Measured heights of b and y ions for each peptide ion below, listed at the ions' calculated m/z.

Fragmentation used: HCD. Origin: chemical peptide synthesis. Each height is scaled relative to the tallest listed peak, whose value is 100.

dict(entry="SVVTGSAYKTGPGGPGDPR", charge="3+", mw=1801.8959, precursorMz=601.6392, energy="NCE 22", mzs=[175.119,187.108,272.172,286.176,376.688,387.224,405.199,444.245,519.770,541.273,598.294,636.820,655.316,680.336,680.349,708.847,708.859,752.369,759.371,766.373,808.905,809.390,1051.542], intensities=[6,45,92,25,4,18,3,3,2,7,5,15,3,25,25,75,75,7,100,12,67,49,4], ann=["y1","b2","y2","b3","y8^2","b4","y9^2","b5","y11^2","y5","y6","y13^2","y7","y14^2","b15^2","y15^2","b16^2","y8","y16^2","b17^2","y17^2","y9","b11"])

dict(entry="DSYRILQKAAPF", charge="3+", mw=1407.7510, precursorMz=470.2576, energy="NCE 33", mzs=[166.086,203.066,261.619,263.139,318.161,331.187,334.176,374.703,387.729,405.213,438.732,444.271,502.780,522.231,522.322,533.308,538.298,573.817,603.853,622.343,635.315,647.369,661.367,748.399,774.451,876.457,1004.552], intensities=[22,14,6,100,2,1,8,1,1,1,1,1,2,22,7,8,18,32,21,2,17,6,6,9,1,12,1], ann=["y1","b2","b4^2","y2","b5^2","y6^2","y3","b6^2","y7^2","y4","b7^2","y8^2","b8^2","b4","y9^2","y5","b9^2","b10^2","y10^2","b11^2","b5","y11^2","y6","b6","y7","b7","b8"])

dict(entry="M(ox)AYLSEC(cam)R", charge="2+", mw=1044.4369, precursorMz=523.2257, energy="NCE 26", mzs=[175.119,219.080,276.116,332.658,335.150,382.143,414.189,464.192,495.227,551.224,582.259,664.308,711.302,827.372,871.332,898.409], intensities=[3,55,1,1,15,73,4,14,11,94,2,100,1,98,1,19], ann=["y1","b2","y4^2","y5^2","y2","b3","y6^2","y3","b4","y4","b5","y5","b6","y6","b7","y7"])

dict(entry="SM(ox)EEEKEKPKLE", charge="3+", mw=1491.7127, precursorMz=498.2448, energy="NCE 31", mzs=[148.060,235.075,243.650,261.145,307.697,364.117,372.219,389.239,436.266,440.174,486.292,493.160,500.787,504.221,552.747,565.309,614.387,616.795,622.202,629.830,673.337,703.348,743.430,750.297,871.525,879.340,1000.567,1007.435,1129.610], intensities=[27,24,3,15,3,5,1,4,11,1,44,3,14,1,1,17,11,4,2,100,4,13,9,1,4,2,3,1,1], ann=["y1","b2","y4^2","y2","y5^2","b3","y6^2","y3","y7^2","b7^2","y4","b4","y8^2","b8^2","b9^2","y9^2","y5","b10^2","b5","y10^2","b11^2","y11^2","y6","b6","y7","b7","y8","b8","y9"])

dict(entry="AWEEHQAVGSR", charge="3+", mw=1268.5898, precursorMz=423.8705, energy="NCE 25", mzs=[175.119,258.124,319.172,377.701,418.241,442.223,489.278,506.744,599.784,617.337,754.395,781.326,852.363,883.438,1012.481], intensities=[4,29,34,54,17,17,34,100,45,32,7,3,2,5,3], ann=["y1","b2","y3","y7^2","y4","y8^2","y5","y9^2","y10^2","y6","y7","b6","b7","y8","y9"])

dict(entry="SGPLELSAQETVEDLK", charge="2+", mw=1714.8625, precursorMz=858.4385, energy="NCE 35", mzs=[147.113,242.114,260.197,355.198,375.224,484.240,504.266,597.324,603.335,704.383,833.425,961.484,1032.521,1119.553,1232.637,1361.679], intensities=[54,100,49,32,28,31,42,16,21,31,24,20,56,80,61,32], ann=["y1","b3","y2","b4","y3","b5","y4","b6","y5","y6","y7","y8","y9","y10","y11","y12"])

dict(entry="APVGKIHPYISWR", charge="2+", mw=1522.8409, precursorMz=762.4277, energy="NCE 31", mzs=[169.097,175.119,268.166,325.187,361.198,448.230,453.282,479.748,561.314,566.366,600.338,628.849,678.383,703.425,724.378,726.909,821.430,958.489,963.541,1071.573,1076.625,1163.657,1199.668,1256.690,1349.736,1355.758], intensities=[26,11,11,10,2,10,29,6,4,36,6,29,7,27,5,27,100,84,2,44,4,1,6,21,2,11], ann=["b2","y1","b3","b4","y2","y3","b5","y7^2","y4","b6","y9^2","y10^2","y11^2","b7","y5","y12^2","y6","y7","b9","y8","b10","b11","y9","y10","b12","y11"])

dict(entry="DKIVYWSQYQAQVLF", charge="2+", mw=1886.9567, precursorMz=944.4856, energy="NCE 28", mzs=[166.086,244.129,279.170,357.213,378.239,456.282,506.297,577.334,592.293,619.345,656.322,691.841,705.393,755.870,805.404,805.424,861.946,868.456,1020.515,1183.578,1269.626,1311.637,1382.674,1510.733,1609.801], intensities=[10,17,52,18,4,55,4,2,4,36,15,24,3,34,100,100,5,2,17,15,3,16,22,24,14], ann=["y1","b2","y2","b3","y3","b4","y4","y5","b9^2","b5","b10^2","b11^2","y6","b12^2","b13^2","b6","b14^2","y7","b8","b9","y10","b10","b11","b12","b13"])

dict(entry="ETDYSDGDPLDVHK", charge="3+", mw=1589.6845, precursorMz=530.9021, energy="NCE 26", mzs=[147.113,231.098,249.637,284.172,346.124,354.706,383.240,412.219,440.730,498.243,498.267,509.188,541.759,596.220,611.351,623.291,680.804,708.404,711.247,731.328,768.268,823.431,880.452,883.295,995.479,1082.511], intensities=[5,4,1,6,3,51,5,3,16,22,2,1,100,1,6,24,26,55,1,4,1,3,10,3,5,6], ann=["y1","b2","y4^2","y2","b3","y6^2","y3","y7^2","y8^2","y9^2","y4","b4","y10^2","b5","y5","y11^2","y12^2","y6","b6","y13^2","b7","y7","y8","b8","y9","y10"])

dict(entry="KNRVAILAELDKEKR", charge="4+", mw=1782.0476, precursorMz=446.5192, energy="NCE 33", mzs=[175.119,200.127,216.632,228.150,249.661,280.679,285.180,303.214,330.186,338.193,341.722,367.880,370.233,394.735,398.264,399.246,432.257,433.782,459.256,494.775,498.303,498.315,514.310,551.317,552.325,554.846,560.352,569.352,607.859,612.359,643.377,675.378,682.436,692.912,740.928,788.462,795.520,866.557,917.505,988.542,995.600,1101.626], intensities=[54,2,1,1,2,44,9,53,3,19,16,3,2,40,10,4,48,12,27,78,13,13,4,50,100,1,30,13,6,4,3,35,11,1,1,15,3,2,9,8,2,1], ann=["y1","b3^2","y3^2","b6^3","b4^2","y4^2","b5^2","y2","y8^3","y5^2","b6^2","y9^3","b10^3","y6^2","b7^2","b3","y3","b8^2","y7^2","y8^2","b9^2","b4","y13^3","y9^2","y14^3","b10^2","y4","b5","y10^2","b11^2","y11^2","y5","b6","y12^2","b13^2","y6","b7","b8","y7","y8","b9","y9"])